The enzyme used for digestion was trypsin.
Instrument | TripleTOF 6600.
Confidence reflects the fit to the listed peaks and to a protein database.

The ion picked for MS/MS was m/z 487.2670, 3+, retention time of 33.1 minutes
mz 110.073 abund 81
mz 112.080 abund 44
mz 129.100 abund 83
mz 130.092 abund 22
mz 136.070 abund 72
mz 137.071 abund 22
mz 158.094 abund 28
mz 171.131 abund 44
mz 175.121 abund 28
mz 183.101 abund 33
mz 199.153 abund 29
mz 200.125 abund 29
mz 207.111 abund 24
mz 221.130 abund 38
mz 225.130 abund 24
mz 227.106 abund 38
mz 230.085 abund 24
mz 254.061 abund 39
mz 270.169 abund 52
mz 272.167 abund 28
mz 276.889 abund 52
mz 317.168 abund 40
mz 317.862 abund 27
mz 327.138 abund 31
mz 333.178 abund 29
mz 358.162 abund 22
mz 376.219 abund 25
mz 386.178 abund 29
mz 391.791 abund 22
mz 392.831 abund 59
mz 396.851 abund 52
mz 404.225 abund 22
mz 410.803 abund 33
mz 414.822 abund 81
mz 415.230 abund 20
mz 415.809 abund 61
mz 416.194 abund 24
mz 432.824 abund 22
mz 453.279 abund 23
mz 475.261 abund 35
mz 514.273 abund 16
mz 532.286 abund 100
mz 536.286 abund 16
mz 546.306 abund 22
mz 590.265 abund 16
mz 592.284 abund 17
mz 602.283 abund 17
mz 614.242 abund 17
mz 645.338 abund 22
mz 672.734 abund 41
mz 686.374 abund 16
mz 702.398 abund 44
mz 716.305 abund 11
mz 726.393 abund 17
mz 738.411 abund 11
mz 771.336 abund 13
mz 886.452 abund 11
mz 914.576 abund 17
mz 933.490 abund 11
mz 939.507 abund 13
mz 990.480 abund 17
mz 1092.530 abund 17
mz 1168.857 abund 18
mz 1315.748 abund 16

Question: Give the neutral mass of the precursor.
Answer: It is 1458.779 Da, since (m/z − 1.00728) × 3 gives that value.

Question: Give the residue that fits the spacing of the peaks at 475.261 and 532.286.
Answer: The peaks are 57.025 apart, matching glycine (G) with residue mass 57.021.

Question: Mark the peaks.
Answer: y1 at 175.121 | y4 at 404.225 | y5 at 475.261 | y6 at 532.286 | y8 at 702.398 | y11 at 933.490 | y12 at 990.480 | y15++ at 645.338 | y1-NH3 at 158.094 | y6-H2O at 514.273

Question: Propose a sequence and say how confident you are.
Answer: {"VAVVTGGSSGIGAASAR": "confident"}